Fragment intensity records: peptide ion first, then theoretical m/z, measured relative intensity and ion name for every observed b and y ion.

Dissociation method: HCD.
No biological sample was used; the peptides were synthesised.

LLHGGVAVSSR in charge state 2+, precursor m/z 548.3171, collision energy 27
175.1190 1 y1
227.1754 2 b2
262.1510 1 y2
349.1830 2 y3
364.2343 14 b3
421.2558 2 b4
435.2330 100 y9(2+)
448.2514 1 y4
461.2613 1 b10(2+)
478.2773 1 b5
491.7751 8 y10(2+)
519.2885 4 y5
577.3456 2 b6
618.3569 1 y6
648.3828 1 b7
675.3784 6 y7
732.3999 25 y8
747.4512 1 b8
869.4588 6 y9

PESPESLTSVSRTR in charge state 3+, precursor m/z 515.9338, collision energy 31
175.1190 3 y1
227.1026 27 b2
314.1347 13 b3
353.2037 1 y6(2+)
403.7276 2 y7(2+)
460.2696 1 y8(2+)
503.7856 11 y9(2+)
519.2997 1 y4
568.3069 6 y10(2+)
616.8333 57 y11(2+)
627.2620 1 b6
660.3493 100 y12(2+)
724.8706 51 y13(2+)
806.4479 2 y7
919.5320 1 y8
1006.5640 1 y9

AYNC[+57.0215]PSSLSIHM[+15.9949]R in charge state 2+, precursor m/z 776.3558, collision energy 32
175.1190 28 y1
235.1077 44 b2
322.1544 6 y2
349.1506 27 b3
459.2133 10 y3
522.2687 25 y9(2+)
602.2841 17 y10(2+)
659.3293 24 y5
772.4134 9 y6
859.4454 9 y7
946.4775 7 y8
1043.5303 100 y9
1203.5609 10 y10

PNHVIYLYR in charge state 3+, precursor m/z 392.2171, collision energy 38
175.1190 100 y1
212.1030 7 b2
338.1823 33 y2
349.1619 90 b3
448.2303 24 b4
451.2664 43 y3
561.3143 7 b5
614.3297 62 y4
727.4138 11 y5
826.4822 7 y6

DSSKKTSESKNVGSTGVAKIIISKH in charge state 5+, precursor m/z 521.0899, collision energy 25
156.0768 100 y1
203.0663 5 b2
299.1896 8 y5(2+)
355.7316 15 y6(2+)
371.2037 11 y3
389.5800 4 y11(3+)
431.2211 8 b12(3+)
450.2283 6 b13(3+)
455.2976 6 y8(2+)
479.2390 12 b14(3+)
484.2878 30 y4
512.9215 6 b15(3+)
531.9286 6 b16(3+)
533.3426 31 y10(2+)
539.7724 11 b10(2+)
546.2882 7 b5
583.8664 14 y11(2+)
588.6305 8 b18(3+)
597.3719 29 y5
627.3824 23 y12(2+)
631.3289 23 b19(3+)
646.3281 6 b12(2+)
655.8932 17 y13(2+)
669.0235 12 b20(3+)
706.7182 11 b21(3+)
710.4559 8 y6
718.3548 8 b14(2+)
773.4236 14 b23(3+)
797.3893 8 b16(2+)
846.9236 14 b17(2+)
882.4421 18 b18(2+)

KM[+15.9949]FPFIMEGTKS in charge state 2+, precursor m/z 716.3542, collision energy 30
106.0499 3 y1
234.1448 44 y2
276.1376 34 b2
335.1925 10 y3
392.2140 36 y4
423.2061 32 b3
505.2548 12 y9(2+)
521.2566 23 y5
578.7890 7 y10(2+)
652.2971 41 y6
652.3067 41 y11(2+)
663.8329 5 b11(2+)
667.3272 10 b5
765.3811 20 y7
780.4113 26 b6
911.4518 16 b7
912.4495 15 y8
1009.5023 100 y9
1040.4944 13 b8
1097.5159 10 b9
1156.5707 58 y10
1198.5635 22 b10
1303.6061 22 y11